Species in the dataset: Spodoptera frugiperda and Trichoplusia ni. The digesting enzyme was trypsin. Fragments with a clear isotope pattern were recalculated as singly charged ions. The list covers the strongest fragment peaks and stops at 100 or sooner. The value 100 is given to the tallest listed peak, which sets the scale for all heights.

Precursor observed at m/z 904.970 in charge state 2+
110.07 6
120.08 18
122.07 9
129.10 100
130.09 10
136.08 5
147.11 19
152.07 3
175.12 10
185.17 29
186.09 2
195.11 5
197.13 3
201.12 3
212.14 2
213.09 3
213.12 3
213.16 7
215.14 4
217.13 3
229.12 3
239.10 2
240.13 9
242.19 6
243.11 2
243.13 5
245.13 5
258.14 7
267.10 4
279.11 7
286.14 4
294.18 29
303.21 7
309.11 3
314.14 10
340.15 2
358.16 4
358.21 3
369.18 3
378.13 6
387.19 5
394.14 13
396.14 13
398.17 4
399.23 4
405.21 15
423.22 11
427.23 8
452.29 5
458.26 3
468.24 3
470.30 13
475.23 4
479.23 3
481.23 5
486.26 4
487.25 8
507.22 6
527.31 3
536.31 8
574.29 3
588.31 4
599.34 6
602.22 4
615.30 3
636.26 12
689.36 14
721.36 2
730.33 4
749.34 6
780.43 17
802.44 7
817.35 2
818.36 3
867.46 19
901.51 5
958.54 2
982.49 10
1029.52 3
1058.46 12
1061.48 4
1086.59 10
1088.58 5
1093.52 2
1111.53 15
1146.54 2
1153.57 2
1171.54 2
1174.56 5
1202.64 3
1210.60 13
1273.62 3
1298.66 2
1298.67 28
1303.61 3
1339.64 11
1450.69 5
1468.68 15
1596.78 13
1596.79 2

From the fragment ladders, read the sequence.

The neutral mass of the precursor (m/z 904.970, 2+) is 1807.925 Da.

y ladder from the C-terminus, baseline water + proton = 19.018:
y1 147.11: +128.09 = K
y2 294.18: +147.07 = F
y3 423.22: +129.04 = E
y4 536.31: +113.09 = L/I
y6 780.43: +244.12 = a mass that would fit F + P, or L/I + M
y7 867.46: +87.03 = S
y8 982.49: +115.03 = D
y9 1111.53: +129.04 = E
y10 1210.60: +99.07 = V
y11 1339.64: +129.04 = E
y12 1468.68: +129.04 = E
y13 1596.78: +128.10 = K
MH+ minus the last y ion: 212.15 = a mass that would fit L/I + V

b ladder as read from the N-terminus, with a proton (1.007) as the base:
b2 213.16: +212.15 = a mass that would fit L/I + V
b4 470.30: +257.14 = a mass that would fit E + K, or R + T
b5 599.34: +129.04 = E
b 1029.52: +430.18 = a gap, left open

Reading, N- to C-terminus: [212.15]KEEVEDS[244.12]LEFK (unresolved stretches are given as masses). Mass does not tell L from I, so L stands for either.

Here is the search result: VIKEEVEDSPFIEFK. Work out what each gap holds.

212.15 Da is VI, whose residues add up to 212.152.
244.12 Da is PF, whose residues add up to 244.121.
The peptide's calculated mass is 1807.924 Da.

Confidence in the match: 0.99
Annotated peaks: 120.08 [Imm-F] | 129.10 [y1-H2O] | 130.09 [y1-NH3] | 147.11 [y1] | 185.17 [a2] | 213.16 [b2] | 294.18 [y2] | 340.15 [int(EEV-H2O)] | 358.16 [int(EEV)] | 358.21 [int(PFI)] | 369.18 [int(KEE-H2O)] | 387.19 [int(KEE)] | 405.21 [y3-H2O] | 423.22 [y3] | 452.29 [b4-H2O] | 470.30 [b4] | 486.26 [int(KEEV)] | 487.25 [int(PFIE)] | 536.31 [y4] | 599.34 [b5] | 780.43 [y6] | 867.46 [y7] | 982.49 [y8] | 1029.52 [b9] | 1093.52 [y9-H2O] | 1111.53 [y9] | 1210.60 [y10] | 1339.64 [y11] | 1450.69 [y12-H2O] | 1468.68 [y12] | 1596.78 [y13]